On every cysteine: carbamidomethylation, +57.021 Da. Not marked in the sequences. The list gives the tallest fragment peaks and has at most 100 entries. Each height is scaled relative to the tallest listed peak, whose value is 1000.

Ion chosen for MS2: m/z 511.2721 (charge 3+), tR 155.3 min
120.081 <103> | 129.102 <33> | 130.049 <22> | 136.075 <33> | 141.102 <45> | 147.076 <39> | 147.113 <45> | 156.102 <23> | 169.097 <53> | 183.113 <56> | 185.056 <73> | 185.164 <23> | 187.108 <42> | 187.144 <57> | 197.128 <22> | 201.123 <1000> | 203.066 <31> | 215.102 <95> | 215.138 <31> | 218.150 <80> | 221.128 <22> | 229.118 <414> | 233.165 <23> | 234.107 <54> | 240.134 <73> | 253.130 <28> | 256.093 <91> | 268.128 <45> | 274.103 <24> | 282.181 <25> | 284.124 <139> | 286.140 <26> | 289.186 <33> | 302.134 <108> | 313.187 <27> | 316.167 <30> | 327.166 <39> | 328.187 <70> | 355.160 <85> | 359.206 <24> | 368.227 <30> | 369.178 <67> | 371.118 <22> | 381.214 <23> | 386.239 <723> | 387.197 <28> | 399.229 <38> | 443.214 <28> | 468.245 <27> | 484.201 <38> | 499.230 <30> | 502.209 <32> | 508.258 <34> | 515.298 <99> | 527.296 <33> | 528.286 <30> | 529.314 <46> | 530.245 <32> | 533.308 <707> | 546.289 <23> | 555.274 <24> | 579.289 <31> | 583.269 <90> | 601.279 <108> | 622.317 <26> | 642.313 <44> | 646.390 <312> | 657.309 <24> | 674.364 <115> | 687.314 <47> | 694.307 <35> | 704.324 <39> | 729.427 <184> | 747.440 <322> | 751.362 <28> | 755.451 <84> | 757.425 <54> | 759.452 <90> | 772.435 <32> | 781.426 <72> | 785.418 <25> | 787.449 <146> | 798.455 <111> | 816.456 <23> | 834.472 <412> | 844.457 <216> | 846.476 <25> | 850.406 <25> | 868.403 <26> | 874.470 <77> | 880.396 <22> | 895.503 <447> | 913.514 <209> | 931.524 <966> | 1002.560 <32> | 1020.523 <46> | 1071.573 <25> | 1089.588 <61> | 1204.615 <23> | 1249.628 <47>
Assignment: DLVDSAPSTIFPAAK [0.99]
Molecular formula: C69H110N16O23; Monoisotopic mass: 1530.7930 Da; Precursor error: +1.0 ppm; Bond coverage: 13 of 14; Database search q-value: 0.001; Observed mass: 1530.794 Da; Order not shown by the fragments: D1-L2
Annotated peaks: 147.113 y1; 218.150 y2; 289.186 y3; 386.239 y4; 533.308 y5; 646.390 y6; 747.440 y7; 834.472 y8; 931.524 y9; 1002.560 y10; 1089.588 y11; 1204.615 y12; 229.118 b2; 328.187 b3; 443.214 b4; 530.245 b5; 601.279 b6; 129.102 y1-18; 368.227 y4-18; 729.427 y7-18; 816.456 y8-18; 913.514 y9-18; 1071.573 y11-18; 583.269 b6-18; 868.403 b9-18; 201.123 a2; 141.102 internal AP-28; 169.097 internal AP; 185.056 internal DS-18; 187.108 internal VD-28; 187.144 internal TI-28; 197.128 internal TI-18; 203.066 internal DS; 215.102 internal VD; 215.138 internal TI; 240.134 internal PAA; 256.093 internal DSA-18; 268.128 internal PST-18; 274.103 internal DSA; 284.124 internal VDS-18; 286.140 internal PST; 302.134 internal VDS; 316.167 internal FPA; 546.289 internal PSTIF; 120.081 Imm-F

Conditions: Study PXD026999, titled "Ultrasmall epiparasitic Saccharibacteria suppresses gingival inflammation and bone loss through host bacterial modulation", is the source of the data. Species: Schaalia odontolytica. The sample: material: cell wall; medium: brain heart infusion (BHI) broth; time: 24 h growth; extract: mutanolysin-released cell wall proteins. Digestion of the proteins employed trypsin. The instrument used was Orbitrap Fusion.